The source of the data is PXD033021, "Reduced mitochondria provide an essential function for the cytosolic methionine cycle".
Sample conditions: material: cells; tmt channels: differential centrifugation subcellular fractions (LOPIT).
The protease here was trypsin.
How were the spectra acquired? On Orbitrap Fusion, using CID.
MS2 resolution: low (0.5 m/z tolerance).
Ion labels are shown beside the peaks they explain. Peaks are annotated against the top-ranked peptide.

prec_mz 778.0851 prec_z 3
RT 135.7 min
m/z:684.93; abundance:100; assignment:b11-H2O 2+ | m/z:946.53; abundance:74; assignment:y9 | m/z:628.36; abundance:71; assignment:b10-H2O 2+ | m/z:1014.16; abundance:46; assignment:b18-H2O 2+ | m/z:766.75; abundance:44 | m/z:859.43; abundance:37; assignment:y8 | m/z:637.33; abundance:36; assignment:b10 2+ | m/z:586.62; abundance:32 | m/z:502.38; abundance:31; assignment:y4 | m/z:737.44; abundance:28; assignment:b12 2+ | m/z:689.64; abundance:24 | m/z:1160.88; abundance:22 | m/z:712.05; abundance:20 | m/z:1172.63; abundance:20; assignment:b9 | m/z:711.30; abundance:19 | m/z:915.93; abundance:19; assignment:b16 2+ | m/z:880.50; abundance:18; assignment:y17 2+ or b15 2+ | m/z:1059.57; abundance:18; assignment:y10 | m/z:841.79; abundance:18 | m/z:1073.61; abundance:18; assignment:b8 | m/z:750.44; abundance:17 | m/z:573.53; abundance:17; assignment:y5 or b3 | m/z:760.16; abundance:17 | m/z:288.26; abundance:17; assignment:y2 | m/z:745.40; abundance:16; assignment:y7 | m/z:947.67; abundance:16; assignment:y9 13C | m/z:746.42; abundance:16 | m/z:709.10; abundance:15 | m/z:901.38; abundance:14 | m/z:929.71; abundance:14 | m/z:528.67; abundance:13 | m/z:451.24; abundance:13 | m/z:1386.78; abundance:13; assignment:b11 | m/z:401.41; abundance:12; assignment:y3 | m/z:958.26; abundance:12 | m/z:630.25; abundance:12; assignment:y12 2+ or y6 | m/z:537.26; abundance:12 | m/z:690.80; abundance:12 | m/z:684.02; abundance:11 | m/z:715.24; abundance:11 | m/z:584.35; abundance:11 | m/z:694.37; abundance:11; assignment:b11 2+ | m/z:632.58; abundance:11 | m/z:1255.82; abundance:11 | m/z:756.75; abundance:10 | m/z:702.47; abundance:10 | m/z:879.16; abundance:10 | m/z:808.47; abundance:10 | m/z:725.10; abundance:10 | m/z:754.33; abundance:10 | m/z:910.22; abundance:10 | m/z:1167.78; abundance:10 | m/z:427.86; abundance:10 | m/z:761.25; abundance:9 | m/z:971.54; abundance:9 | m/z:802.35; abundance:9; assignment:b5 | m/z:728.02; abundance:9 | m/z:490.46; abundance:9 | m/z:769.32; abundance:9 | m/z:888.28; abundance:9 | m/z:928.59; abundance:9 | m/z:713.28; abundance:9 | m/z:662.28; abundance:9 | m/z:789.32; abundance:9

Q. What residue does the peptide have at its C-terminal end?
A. R, that is, arginine.

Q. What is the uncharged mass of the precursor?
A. 2331.233 Da, the result of (m/z minus 1.00728) times 3.

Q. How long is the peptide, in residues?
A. A total of 20 residues.

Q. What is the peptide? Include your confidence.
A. [TMT6plex]-MIVDNVGDVTISNDGATILR, 0.99

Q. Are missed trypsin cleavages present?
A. Zero missed sites.

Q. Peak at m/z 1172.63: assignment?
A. The peak at m/z 1172.63 is the ion b9, which here means the first 9 residues (MIVDNVGDV), charge 1+.